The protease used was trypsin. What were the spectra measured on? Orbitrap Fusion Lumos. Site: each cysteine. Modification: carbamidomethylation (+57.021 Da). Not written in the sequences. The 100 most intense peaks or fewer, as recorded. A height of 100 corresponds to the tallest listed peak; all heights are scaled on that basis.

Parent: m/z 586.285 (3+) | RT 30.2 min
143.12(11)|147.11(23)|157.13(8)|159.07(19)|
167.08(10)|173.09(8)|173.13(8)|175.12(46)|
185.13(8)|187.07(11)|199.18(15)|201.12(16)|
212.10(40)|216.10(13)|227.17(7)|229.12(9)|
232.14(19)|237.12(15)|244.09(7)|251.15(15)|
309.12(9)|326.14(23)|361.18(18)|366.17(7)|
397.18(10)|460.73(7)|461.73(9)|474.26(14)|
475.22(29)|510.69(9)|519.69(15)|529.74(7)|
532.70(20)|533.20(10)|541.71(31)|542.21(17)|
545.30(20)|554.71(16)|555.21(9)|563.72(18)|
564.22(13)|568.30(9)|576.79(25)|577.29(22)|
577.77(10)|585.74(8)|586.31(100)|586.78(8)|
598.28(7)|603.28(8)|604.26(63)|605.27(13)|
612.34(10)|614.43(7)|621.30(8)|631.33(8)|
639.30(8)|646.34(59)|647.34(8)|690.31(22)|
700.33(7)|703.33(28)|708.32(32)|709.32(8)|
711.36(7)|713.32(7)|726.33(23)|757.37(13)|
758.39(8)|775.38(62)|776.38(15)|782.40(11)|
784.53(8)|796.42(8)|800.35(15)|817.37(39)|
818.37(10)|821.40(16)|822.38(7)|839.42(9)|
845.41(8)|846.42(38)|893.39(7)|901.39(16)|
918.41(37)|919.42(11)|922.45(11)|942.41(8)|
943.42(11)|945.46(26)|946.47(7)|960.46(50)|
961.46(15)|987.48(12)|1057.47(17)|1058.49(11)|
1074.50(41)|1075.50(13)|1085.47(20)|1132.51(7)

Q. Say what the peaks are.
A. y1 +R (175.12), y3 +AN[Deamidated] (361.18), y4 +N (475.22), y5 +E (604.26), y6 +V (703.33), y7 +N (817.37), y8 +T (918.41), y15(2+) (822.38), b2 +IH (251.15), b3 +D (366.17), b6 +ATT (639.30), b7 +S (726.33), b8 +I (839.42), y7-NH3 (800.35), y8-NH3 (901.39), b6-H2O (621.30), b7-H2O (708.32), b8-H2O (821.40), b9-H2O (922.45), b9-H2O(2+) (461.73), b13-NH3(2+) (690.31), y5 13C (605.27), b7-H2O 13C (709.32), y7 13C (818.37), y8 13C (919.42)

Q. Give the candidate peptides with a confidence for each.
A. IHDATTSITNVENAN[Deamidated]R (fairly confident, 95%)